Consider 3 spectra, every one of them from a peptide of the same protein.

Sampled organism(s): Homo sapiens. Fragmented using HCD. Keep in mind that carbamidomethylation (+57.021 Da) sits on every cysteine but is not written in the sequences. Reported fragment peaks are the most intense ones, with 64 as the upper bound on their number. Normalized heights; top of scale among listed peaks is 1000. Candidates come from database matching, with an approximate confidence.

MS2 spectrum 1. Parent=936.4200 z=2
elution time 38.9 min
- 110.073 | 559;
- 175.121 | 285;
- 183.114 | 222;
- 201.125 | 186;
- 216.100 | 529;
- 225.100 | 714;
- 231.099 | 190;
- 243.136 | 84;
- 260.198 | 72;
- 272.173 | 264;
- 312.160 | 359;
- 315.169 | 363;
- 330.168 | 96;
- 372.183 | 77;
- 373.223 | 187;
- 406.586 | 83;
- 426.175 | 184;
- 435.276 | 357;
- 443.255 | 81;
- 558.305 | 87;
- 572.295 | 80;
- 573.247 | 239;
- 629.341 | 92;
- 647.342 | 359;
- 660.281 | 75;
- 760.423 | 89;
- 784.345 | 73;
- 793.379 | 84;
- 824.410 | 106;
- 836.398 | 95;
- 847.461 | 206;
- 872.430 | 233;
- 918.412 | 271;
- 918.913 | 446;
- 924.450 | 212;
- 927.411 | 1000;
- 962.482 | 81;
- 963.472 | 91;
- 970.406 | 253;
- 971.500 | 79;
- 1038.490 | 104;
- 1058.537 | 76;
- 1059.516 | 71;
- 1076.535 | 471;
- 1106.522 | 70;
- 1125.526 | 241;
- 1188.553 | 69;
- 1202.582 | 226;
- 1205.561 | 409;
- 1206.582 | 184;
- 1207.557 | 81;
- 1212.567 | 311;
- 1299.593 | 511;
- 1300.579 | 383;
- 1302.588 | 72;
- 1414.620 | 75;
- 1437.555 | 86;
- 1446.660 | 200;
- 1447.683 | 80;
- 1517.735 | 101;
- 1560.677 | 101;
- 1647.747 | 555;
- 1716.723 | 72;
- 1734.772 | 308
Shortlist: {"HSSNFSSSNGSTEDLFR": "99%"}
Explained peaks:
m/z 110.073: imm H
m/z 175.121: y1
m/z 225.100: b2
m/z 231.099: int. TE
m/z 426.175: b4
m/z 435.276: y3
m/z 573.247: b5
m/z 660.281: b6
m/z 924.450: y8
m/z 927.411: precursor-18(2+)
m/z 1038.490: y9
m/z 1125.526: y10
m/z 1212.567: y11
m/z 1299.593: y12
m/z 1437.555: b14
m/z 1446.660: y13
m/z 1647.747: y15
m/z 1734.772: y16

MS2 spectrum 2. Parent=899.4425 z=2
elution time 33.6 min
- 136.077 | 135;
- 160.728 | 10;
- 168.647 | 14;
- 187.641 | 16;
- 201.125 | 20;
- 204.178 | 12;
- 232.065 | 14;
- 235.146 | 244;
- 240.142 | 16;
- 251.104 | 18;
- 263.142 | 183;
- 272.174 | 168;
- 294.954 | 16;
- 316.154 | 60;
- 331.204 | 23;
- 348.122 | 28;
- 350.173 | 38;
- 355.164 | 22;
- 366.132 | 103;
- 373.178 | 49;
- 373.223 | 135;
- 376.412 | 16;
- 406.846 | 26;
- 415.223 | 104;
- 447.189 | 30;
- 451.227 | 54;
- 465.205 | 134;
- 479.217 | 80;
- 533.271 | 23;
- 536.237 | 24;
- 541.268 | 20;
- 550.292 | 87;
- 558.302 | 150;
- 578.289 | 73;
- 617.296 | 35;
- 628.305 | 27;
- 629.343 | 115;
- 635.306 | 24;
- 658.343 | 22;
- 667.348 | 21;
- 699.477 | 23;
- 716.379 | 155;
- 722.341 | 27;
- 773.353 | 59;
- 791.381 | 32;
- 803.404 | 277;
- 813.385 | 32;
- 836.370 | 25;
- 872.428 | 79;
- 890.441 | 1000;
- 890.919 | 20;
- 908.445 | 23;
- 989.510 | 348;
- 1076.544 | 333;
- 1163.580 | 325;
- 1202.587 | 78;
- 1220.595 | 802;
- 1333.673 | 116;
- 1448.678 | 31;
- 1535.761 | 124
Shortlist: {"VYSDLGSSVSSSAGQTPR": "99%"}
Explained peaks:
m/z 136.077: imm Y
m/z 235.146: a2
m/z 251.104: int. YS
m/z 263.142: b2
m/z 272.174: y2
m/z 316.154: int. SDL
m/z 348.122: int. YSD-18
m/z 350.173: b3
m/z 366.132: int. YSD
m/z 373.178: int. SDLG
m/z 373.223: y3
m/z 447.189: b4-18
m/z 465.205: b4
m/z 479.217: int. YSDL
m/z 541.268: y5-17
m/z 550.292: a5
m/z 558.302: y5
m/z 578.289: b5
m/z 617.296: b6-18
m/z 629.343: y6
m/z 635.306: b6
m/z 658.343: y14-18(2+)
m/z 667.348: y14(2+)
m/z 716.379: y7
m/z 722.341: b7
m/z 803.404: y8
m/z 872.428: y9-18
m/z 890.441: y9
m/z 890.919: precursor-17(2+)
m/z 908.445: b9
m/z 989.510: y10
m/z 1076.544: y11
m/z 1163.580: y12
m/z 1202.587: y13-18
m/z 1220.595: y13
m/z 1333.673: y14
m/z 1535.761: y16

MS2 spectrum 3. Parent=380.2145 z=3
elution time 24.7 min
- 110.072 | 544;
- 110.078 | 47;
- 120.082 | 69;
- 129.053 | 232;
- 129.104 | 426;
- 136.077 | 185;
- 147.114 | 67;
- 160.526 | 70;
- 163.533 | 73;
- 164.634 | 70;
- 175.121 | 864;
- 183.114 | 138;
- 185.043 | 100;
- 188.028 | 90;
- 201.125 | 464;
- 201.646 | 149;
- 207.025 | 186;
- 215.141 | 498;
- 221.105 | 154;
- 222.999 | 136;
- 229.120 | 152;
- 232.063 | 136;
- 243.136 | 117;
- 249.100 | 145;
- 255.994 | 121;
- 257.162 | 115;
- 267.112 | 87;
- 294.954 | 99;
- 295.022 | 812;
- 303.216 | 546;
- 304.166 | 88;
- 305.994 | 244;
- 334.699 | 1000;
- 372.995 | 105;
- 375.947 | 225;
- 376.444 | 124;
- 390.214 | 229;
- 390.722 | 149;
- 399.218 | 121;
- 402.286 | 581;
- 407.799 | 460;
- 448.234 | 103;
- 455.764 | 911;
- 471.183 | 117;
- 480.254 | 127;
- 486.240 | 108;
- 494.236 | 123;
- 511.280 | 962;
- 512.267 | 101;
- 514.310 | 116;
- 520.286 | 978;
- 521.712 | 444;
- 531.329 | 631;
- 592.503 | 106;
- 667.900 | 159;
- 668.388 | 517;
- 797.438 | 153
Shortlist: {"VELEHEVKR": "99%"}
Explained peaks:
m/z 110.072: imm H
m/z 175.121: y1
m/z 201.125: a2
m/z 201.646: y3(2+)
m/z 215.141: int. EL-28
m/z 229.120: b2
m/z 243.136: int. EL
m/z 249.100: int. EH-18
m/z 257.162: y4-18(2+)
m/z 267.112: int. EH
m/z 303.216: y2
m/z 334.699: y5(2+)
m/z 390.214: y6-18(2+)
m/z 399.218: y6(2+)
m/z 402.286: y3
m/z 455.764: y7(2+)
m/z 511.280: y8-18(2+)
m/z 514.310: y4-17
m/z 520.286: y8(2+)
m/z 531.329: y4
m/z 668.388: y5
m/z 797.438: y6

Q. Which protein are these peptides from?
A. Rab11 family-interacting protein 4 (RAB11FIP4, Q86YS3).

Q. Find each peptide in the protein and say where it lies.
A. VYSDLGSSVSSSAGQTPR (242-259), HSSNFSSSNGSTEDLFR (314-330), VELEHEVKR (540-548).

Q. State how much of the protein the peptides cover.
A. 7% of the protein: 44 of 637 residues.